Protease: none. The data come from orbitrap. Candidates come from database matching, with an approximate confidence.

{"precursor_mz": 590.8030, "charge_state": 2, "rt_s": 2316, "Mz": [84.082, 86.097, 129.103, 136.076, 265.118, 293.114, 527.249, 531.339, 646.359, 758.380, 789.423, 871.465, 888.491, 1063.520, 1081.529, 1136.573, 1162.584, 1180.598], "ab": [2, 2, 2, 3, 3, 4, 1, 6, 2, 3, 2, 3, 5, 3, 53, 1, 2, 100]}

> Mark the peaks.
  86.097 imm L/I
  136.076 imm Y
  265.118 a2
  293.114 b2
  531.339 y4
  646.359 y5
  758.380 y6-NH3
  871.465 y7-NH3
  888.491 y7
  1063.520 b8
  1180.598 precursor

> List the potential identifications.
YEIEDRTRV
Posterior probability: 99%

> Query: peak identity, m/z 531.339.
That's y4 at m/z 531.339, in other words the last 4 residues (RTRV), charge 1+.

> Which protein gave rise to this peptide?
Lysine-specific demethylase 2B (KDM2B, Q8NHM5), residues 342 to 350.

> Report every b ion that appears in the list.
b2 and b8.